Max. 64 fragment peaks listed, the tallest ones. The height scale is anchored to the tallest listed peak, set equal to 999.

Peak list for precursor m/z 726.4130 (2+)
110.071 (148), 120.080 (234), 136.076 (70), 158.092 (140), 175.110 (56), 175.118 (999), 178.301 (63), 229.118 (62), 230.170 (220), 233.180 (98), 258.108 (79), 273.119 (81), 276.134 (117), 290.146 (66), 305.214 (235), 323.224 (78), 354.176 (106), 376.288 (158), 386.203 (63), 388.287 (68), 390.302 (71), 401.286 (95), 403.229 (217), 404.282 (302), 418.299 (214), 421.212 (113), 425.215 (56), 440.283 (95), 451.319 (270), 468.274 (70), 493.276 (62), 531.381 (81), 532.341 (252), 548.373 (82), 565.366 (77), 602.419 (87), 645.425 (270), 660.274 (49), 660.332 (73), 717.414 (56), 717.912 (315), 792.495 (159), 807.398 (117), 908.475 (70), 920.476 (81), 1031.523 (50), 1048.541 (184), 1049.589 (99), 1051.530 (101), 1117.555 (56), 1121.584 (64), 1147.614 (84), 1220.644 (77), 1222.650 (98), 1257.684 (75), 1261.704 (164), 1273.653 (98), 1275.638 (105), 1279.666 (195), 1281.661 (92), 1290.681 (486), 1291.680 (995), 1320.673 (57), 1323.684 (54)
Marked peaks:
120.08 → imm F
158.09 → y1-NH3
175.12 → y1
229.12 → internal LD
258.11 → internal QE
273.12 → y2-NH3
276.13 → internal FQ
290.15 → y2
305.21 → intact tag
376.29 → a1
386.20 → y3-NH3
403.23 → y3
404.28 → b1
532.34 → b2
645.43 → b3
660.33 → y5
717.41 → prec-H2O++
792.50 → b4
807.40 → y6
920.48 → y7
1031.52 → y8-NH3
1048.54 → y8
1049.59 → b6
Plausible peptides: {"[TMTpro]-VQIFQELDR": "confident"}
Chemical formula: C59[13C]7H107N15[15N]2O19; Mass error: +0.7 ppm; Species: Mus musculus; Stretches of unproven order: Q5-E6

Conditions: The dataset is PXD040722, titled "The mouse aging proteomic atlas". The biological source of the sample is Mus musculus. enzyme=trypsin. Spectra from Orbitrap Fusion Lumos.